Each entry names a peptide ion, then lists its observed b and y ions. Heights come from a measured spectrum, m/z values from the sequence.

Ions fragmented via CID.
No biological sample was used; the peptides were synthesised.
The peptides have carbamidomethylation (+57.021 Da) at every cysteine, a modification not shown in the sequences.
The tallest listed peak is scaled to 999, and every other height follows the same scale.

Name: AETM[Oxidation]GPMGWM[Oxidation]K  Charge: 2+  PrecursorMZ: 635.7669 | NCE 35
201.087 20 b2
294.148 87 y2
302.135 59 b3
383.175 3 y6^2
411.685 7 y7^2
449.170 56 b4
480.228 55 y3
485.203 95 y8^2
506.192 47 b5
535.727 999 y9^2
537.249 284 y4
600.248 33 y10^2
668.289 12 y5
734.285 102 b7
765.342 139 y6
791.306 20 b8
822.364 362 y7
969.399 121 y8
977.386 66 b9
1070.447 107 y9
1124.421 99 b10

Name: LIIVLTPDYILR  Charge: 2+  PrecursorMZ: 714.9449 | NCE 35
227.175 72 b2
288.203 17 y2
340.259 140 b3
388.719 2 y6^2
401.287 12 y3
439.243 360 y7^2
439.328 360 b4
495.785 10 y8^2
545.319 4 y9^2
552.412 395 b5
564.350 14 y4
601.861 229 y10^2
653.460 415 b6
658.403 6 y11^2
679.377 10 y5
750.512 2 b7
776.430 860 y6
865.539 7 b8
877.478 999 y7
990.562 524 y8
1028.603 12 b9
1089.630 266 y9
1141.687 17 b10
1202.714 127 y10
1254.771 19 b11
1315.798 1 y11

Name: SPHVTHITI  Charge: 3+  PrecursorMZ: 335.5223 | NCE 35
132.102 134 y1
161.579 1 b3^2
185.092 6 b2
211.113 2 b4^2
233.150 44 y2
242.150 1 y4^2
322.151 18 b3
342.208 3 y6^2
346.234 9 y3
386.709 76 b7^2
410.737 14 y7^2
421.219 2 b4
437.233 999 b8^2
459.264 79 y8^2
483.293 1 y4
522.267 6 b5
584.340 4 y5
659.326 17 b6
683.409 1 y6

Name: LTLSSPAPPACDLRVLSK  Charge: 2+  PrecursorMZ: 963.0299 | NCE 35
328.223 6 b3
347.229 28 y3
415.255 15 b4
446.297 21 y4
502.287 16 b5
531.292 17 y9^2
579.819 23 y10^2
599.340 22 b6
602.398 46 y5
628.345 582 y11^2
663.864 41 y12^2
670.377 46 b7
712.390 333 y13^2
715.482 330 y6
740.385 40 b14^2
755.906 211 y14^2
767.430 17 b8
799.422 228 y15^2
830.509 59 y7
846.461 123 b16^2
855.964 308 y16^2
864.483 22 b9
889.977 115 b17^2
906.488 93 y17^2
935.520 97 b10
990.540 85 y8
1061.577 32 y9
1095.550 23 b11
1158.630 108 y10
1210.577 96 b12
1255.683 999 y11
1323.661 10 b13
1326.720 74 y12
1423.773 557 y13
1479.762 49 b14
1510.805 77 y14
1578.831 45 b15
1597.837 34 y15
1691.915 86 b16
1710.921 14 y16
1778.947 28 b17

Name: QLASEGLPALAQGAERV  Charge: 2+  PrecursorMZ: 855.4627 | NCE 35
242.150 3 b2
274.187 27 y2
313.187 15 b3
400.219 6 b4
403.230 15 y3
422.238 5 y8^2
474.267 9 y4
506.283 13 y10^2
529.262 17 b5
531.289 80 y5
562.825 5 y11^2
586.283 14 b6
591.336 5 y12^2
655.857 9 y13^2
659.347 92 y6
699.367 147 b7
699.373 147 y14^2
730.384 154 y7
734.891 25 y15^2
791.433 19 y16^2
796.420 7 b8
796.923 66 b16^2
843.468 52 y8
867.457 7 b9
914.505 17 y9
980.541 43 b10
1011.558 999 y10
1051.578 24 b11
1124.642 42 y11
1179.637 31 b12
1181.664 133 y12
1236.658 5 b13
1307.695 10 b14
1310.706 28 y13
1397.738 52 y14
1436.738 10 b15
1468.775 34 y15
1581.859 1 y16
1592.839 1 b16